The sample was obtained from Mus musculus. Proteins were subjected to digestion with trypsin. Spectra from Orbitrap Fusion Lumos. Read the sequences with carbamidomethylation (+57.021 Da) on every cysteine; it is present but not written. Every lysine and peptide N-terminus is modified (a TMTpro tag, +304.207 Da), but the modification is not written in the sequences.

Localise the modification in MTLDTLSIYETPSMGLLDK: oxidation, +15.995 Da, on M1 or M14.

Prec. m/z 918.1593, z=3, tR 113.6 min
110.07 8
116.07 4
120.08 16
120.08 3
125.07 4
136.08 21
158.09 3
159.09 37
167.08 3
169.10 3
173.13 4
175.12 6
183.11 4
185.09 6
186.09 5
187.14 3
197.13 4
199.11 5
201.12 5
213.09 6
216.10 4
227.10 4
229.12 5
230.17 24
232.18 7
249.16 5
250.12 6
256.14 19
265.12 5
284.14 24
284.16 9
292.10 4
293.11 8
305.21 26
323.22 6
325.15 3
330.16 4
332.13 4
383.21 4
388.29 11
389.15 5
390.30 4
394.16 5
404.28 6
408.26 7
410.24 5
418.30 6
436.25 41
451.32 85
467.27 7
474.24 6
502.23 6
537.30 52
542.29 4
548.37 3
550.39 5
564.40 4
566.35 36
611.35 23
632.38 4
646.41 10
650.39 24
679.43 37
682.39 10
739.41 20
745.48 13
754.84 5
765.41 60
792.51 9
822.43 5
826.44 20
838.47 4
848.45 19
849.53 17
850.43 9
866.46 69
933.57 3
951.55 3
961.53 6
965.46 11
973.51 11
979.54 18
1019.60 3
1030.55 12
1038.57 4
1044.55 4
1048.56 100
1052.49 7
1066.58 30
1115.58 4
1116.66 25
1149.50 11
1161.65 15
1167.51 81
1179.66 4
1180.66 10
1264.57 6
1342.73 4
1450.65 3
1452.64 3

Supporting ion data: b(2) at 537.30, b(4) at 765.41 and b(5) at 866.46. Fit: M14, not M1. Localized to M14: MTLDTLSIYETPSM[+15.9949]GLLDK.

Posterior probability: 99%
Labelled peaks: {"136.08": "imm. Y", "167.08": "int. PS-18", "173.13": "int. LS-28", "183.11": "int. LS-18", "185.09": "int. PS", "199.11": "int. TP", "201.12": "int. LS", "229.12": "int. LD", "265.12": "int. YE-28", "292.10": "int. SM[+15.9949]G", "293.11": "int. YE", "305.21": "cleaved tag", "330.16": "int. TLD", "332.13": "int. PSM[+15.9949]", "389.15": "int. PSM[+15.9949]G", "394.16": "int. YET", "408.26": "a(1)", "436.25": "b(1)", "451.32": "y(1)", "502.23": "int. PSM[+15.9949]GL", "537.30": "b(2)", "566.35": "y(2)", "632.38": "b(3)-18", "650.39": "b(3)", "679.43": "y(3)", "765.41": "b(4)", "792.51": "y(4)", "838.47": "a(5)", "848.45": "b(5)-18", "849.53": "y(5)", "866.46": "b(5)", "951.55": "a(6)", "961.53": "b(6)-18", "979.54": "b(6)", "1019.60": "y(7)-64", "1048.56": "b(7)-18", "1066.58": "b(7)", "1116.66": "y(8)-64", "1161.65": "b(8)-18", "1179.66": "b(8)", "1180.66": "y(8)", "1342.73": "b(9)"}
Likely co-fragmented peptide: MTPTDDSDPWWAAFSGACK, 3+, precursor 917.77. Ions: y(2) 611.35, y(3) 682.39, y(4) 739.41, y(5) 826.44, b(5) 850.43, b(6) 965.46, y(6) 973.51, y(7) 1044.55, b(7) 1052.49, y(8) 1115.58, b(8) 1167.51, b(9) 1264.57, b(10) 1450.65